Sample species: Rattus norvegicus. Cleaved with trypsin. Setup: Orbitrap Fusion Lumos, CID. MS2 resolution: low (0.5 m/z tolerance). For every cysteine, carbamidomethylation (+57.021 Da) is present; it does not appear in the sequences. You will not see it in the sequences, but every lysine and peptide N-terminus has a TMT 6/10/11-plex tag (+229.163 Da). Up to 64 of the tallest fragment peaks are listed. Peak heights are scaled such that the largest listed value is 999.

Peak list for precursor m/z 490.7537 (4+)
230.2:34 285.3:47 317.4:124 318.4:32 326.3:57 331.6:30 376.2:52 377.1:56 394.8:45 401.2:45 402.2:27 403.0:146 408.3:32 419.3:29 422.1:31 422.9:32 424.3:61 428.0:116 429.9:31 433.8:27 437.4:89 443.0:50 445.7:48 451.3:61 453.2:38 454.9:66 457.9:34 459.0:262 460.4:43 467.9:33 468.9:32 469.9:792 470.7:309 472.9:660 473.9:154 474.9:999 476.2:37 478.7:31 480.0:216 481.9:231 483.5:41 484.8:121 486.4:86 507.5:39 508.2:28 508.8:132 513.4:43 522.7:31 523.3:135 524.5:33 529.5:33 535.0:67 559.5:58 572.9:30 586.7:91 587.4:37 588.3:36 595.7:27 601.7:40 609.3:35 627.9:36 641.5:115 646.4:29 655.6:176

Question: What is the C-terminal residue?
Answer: That is lysine (K).

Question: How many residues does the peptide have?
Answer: Residues: 14.

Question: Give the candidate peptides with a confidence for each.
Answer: GHAGGPHSNQHQM[Oxidation]K (confidence 99%)

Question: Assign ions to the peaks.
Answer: 376.2: y_1 | 424.3: b_2 | 437.4: b_11^3+ | 459.0: y_5^2+ | 480.0: b_12^3+ | 486.4: p-H2O^4+ | 523.3: y_2 | 524.5: y_2 isotope | 586.7: b_10^2+ | 609.3: b_5 | 655.6: b_11^2+

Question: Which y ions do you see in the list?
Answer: y1, y2 and y5.

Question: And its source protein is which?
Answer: Dystrobrevin beta (Dtnb, P84060), residues 274 to 287; number of other genes with the same peptide: 1.

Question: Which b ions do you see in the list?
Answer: b2, b5, b10, b11 and b12.